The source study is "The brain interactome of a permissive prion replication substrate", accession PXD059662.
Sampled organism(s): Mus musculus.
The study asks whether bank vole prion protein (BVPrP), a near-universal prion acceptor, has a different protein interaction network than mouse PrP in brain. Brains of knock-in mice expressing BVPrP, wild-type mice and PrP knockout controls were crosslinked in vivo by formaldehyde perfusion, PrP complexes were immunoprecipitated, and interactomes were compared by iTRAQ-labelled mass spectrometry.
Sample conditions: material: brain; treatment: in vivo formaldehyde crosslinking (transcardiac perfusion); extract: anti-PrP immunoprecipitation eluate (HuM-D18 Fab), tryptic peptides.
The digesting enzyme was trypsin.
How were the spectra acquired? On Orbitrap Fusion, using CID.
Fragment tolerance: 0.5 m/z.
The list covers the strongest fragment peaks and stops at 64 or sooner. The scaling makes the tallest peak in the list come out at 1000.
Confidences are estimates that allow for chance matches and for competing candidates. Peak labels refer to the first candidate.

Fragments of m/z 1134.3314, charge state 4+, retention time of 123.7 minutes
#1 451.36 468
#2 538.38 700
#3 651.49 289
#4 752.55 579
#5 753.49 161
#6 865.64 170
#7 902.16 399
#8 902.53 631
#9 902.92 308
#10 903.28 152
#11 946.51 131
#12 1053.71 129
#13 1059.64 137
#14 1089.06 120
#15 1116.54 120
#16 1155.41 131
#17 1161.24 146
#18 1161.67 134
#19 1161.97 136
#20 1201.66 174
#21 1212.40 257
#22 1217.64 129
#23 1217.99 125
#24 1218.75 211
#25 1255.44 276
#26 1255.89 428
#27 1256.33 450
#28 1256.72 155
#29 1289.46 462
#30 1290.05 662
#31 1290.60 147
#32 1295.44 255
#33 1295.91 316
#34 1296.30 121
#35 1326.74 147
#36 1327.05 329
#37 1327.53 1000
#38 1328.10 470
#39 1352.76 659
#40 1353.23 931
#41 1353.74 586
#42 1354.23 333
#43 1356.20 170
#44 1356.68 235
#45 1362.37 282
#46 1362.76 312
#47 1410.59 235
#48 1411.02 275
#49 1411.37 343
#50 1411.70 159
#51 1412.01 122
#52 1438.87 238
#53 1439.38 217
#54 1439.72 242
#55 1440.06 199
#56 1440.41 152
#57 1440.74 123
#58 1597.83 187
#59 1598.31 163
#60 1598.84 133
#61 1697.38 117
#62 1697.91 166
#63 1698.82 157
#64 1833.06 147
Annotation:
451.36 y1 +K[+304.2054]
538.38 y2 +S
651.49 y3 +L
752.55 y4 +T
865.64 y5 +L
1053.71 y7 +ST
946.51 b6
1697.38 b26 2+
1212.40 y17-H2O 2+
753.49 y4 isotope
Possible sequences: {"[+304.2054]-VDN[+0.9840]ALQSGNSQESVTEQDSK[+304.2054]DSTYSLSSTLTLSK[+304.2054] picked at isotope +1": "very low, 15%", "[+304.2054]-VDN[+0.9840]ALQSGN[+0.9840]SQESVTEQDSK[+304.2054]DSTYSLSSTLTLSK[+304.2054]": "very low, 5%", "[+304.2054]-VDNALQ[+0.9840]SGN[+0.9840]SQESVTEQDSK[+304.2054]DSTYSLSSTLTLSK[+304.2054]": "very low, 5%", "[+304.2054]-VDN[+0.9840]ALQSGNSQ[+0.9840]ESVTEQDSK[+304.2054]DSTYSLSSTLTLSK[+304.2054]": "very low, 5%"}
Precursor neutral mass: 4533.296 Da (M+1 peak)